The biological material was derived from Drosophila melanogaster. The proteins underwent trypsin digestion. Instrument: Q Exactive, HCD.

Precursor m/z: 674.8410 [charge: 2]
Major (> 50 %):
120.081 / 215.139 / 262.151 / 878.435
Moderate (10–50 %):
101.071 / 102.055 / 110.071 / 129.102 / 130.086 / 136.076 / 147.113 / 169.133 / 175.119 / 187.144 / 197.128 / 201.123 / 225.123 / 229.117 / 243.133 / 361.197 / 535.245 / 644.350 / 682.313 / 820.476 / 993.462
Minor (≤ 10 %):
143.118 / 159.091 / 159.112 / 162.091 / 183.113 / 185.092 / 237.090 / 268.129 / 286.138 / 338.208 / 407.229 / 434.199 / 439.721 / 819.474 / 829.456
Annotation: 175.119 y1 +R | 262.151 y2 +S | 434.199 y4 +GN[Deamidated] | 535.245 y5 +T | 682.313 y6 +F | 878.435 y8 +PV | 439.721 y8^2 | 993.462 y9 +D | 243.133 b2 +EL | 225.123 b2-H2O | 338.208 b3-H2O | 102.055 a1 | 215.139 a2 | 169.133 PV-CO internal | 197.128 PV internal | 201.123 LD-CO internal | 229.117 LD internal | 120.081 imm. F
Sequences that fit: {"ELLDPVFTGN[Deamidated]SR": "confident"}
Modified residues: deamidation on N10 | Intensity explained: 64% | Bonds covered: 8 of 11 | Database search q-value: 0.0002 | Protein match: Proteasome inhibitor PI31 subunit (PI31, Q9V637) | Position in protein: 148-159 | Taxon: Drosophila melanogaster